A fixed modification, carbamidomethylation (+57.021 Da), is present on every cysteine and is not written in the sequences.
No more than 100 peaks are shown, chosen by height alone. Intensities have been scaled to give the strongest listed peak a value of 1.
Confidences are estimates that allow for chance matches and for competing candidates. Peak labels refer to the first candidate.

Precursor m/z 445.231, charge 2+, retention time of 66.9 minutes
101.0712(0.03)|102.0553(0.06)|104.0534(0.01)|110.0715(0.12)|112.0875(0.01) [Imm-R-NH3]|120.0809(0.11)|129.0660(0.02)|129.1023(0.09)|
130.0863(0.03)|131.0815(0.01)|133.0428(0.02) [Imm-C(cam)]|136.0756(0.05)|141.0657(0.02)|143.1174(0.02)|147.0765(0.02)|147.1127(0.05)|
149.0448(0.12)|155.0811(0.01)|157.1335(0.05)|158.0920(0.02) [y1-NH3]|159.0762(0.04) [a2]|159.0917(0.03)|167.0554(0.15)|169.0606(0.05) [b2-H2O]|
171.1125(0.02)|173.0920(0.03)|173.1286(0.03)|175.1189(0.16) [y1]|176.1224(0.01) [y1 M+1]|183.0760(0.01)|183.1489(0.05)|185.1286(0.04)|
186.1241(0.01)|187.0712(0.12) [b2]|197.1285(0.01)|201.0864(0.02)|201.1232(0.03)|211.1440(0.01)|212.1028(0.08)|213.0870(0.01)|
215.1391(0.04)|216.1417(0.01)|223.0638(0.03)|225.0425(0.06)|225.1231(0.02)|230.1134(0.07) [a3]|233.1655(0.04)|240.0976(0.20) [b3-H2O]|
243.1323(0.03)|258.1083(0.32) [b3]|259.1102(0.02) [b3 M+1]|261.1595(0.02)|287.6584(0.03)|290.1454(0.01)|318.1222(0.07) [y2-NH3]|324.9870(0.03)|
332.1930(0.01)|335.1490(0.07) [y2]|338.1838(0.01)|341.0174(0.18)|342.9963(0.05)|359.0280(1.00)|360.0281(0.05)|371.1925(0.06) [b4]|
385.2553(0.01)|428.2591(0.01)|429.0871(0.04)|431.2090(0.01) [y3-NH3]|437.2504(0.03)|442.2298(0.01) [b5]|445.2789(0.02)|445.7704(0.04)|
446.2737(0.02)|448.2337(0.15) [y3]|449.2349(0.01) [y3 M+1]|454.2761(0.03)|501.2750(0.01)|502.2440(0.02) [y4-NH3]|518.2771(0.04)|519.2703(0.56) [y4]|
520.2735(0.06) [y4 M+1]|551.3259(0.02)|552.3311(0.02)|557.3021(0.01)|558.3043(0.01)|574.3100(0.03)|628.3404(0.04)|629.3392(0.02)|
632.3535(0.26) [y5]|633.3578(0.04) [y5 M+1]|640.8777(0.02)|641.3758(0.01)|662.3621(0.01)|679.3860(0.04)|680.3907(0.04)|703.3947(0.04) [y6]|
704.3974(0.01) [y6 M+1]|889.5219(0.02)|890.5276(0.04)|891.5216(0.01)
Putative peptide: [+27.9949]-GTAIAICR
ID confidence: 0.80
Could also be: GT[+27.9949]AIAICR [0.10]
Taxon: Mus musculus
Precursor neutral mass: 888.447 Da

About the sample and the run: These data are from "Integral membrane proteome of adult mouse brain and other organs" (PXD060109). The sample was prepared from Mus musculus. Conditions of this sample: genotype: wild type; material: skeletal muscle; extract: integral membrane fraction (carbonate-extracted); time: adult. enzyme=trypsin.